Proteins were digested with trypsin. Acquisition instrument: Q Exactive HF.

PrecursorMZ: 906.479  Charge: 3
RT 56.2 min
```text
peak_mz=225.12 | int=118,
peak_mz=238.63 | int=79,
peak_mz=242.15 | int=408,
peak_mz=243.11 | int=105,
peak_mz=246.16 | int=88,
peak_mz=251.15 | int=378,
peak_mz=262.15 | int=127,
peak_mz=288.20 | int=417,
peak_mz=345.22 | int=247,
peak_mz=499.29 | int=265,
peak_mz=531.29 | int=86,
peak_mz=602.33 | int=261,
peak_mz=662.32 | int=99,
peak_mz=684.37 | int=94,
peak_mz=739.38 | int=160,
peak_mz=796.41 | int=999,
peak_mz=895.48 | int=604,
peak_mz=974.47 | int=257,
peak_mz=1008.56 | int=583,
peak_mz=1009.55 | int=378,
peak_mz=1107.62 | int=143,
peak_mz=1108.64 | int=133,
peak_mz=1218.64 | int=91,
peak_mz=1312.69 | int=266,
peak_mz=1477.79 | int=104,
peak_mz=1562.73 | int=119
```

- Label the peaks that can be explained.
  - y2 +AR, 246.16
- y3 +V, 345.22
- y5 +AD, 531.29
- y6 +A, 602.33
- y7 +H, 739.38
- y8 +G, 796.41
- y9 +V, 895.48
- y10 +L, 1008.56
- y11 +V, 1107.62
- y14 +NQQ, 1477.79
- b2 +LQ, 242.15
- b4 +KE, 499.29
- b6 +AN, 684.37
- b2-17, 225.12
- internal NQ, 243.11

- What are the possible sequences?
  LQKEANQLWENQQVLVGHAADVAR
Match confidence: 99%
Runners-up: nothing close

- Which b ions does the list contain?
  b2, b4 and b6.

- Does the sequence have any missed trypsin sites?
  1, after K3.

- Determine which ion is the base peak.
  m/z 796.41 is y8: the last 8 residues (GHAADVAR), charge 1+.